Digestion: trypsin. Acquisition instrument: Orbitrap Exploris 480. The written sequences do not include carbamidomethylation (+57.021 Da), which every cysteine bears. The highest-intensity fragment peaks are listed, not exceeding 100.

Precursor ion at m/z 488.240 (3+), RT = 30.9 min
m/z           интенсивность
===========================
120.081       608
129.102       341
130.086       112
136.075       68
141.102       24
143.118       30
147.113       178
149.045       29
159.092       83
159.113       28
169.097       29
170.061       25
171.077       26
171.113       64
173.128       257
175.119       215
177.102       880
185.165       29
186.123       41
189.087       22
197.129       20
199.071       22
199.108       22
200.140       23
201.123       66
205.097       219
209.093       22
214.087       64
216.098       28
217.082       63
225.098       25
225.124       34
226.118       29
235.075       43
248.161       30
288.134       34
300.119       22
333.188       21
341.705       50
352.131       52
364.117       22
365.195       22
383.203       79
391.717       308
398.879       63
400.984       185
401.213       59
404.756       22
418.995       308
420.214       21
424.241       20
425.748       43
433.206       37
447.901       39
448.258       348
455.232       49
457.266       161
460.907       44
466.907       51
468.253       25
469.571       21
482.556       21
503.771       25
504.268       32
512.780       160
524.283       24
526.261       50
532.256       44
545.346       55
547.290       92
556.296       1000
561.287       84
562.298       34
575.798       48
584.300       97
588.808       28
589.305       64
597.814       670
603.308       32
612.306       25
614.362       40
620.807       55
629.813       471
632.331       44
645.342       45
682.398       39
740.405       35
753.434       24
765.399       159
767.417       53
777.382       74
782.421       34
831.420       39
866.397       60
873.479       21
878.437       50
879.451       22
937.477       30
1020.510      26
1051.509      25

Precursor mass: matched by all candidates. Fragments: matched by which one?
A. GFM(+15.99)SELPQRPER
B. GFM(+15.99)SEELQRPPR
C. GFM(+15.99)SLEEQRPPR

GFM(+15.99)SELPQRPER, option A.

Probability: 0.99
Peak labels: 120.081 is imm F | 175.119 is y1 | 177.102 is a2 | 189.087 is SE-CO internal | 199.071 is SE-H2O internal | 205.097 is b2 | 217.082 is SE internal | 226.118 is PQ internal | 235.075 is M(+15.99)S internal | 288.134 is b3-CH4SO | 352.131 is b3 | 364.117 is M(+15.99)SE internal | 383.203 is y3-H2O | 391.717 is y6++ | 401.213 is y3 | 420.214 is y10+++ | 448.258 is y7++ | 466.907 is prec-CH4SO+++ | 503.771 is y8-H2O++ | 504.268 is y8-NH3++ | 512.780 is y8++ | 547.290 is y9-H2O++ | 556.296 is y9++ | 597.814 is y10-CH4SO++ | 620.807 is y10-H2O++ | 629.813 is y10++ | 765.399 is y6-NH3 | 782.421 is y6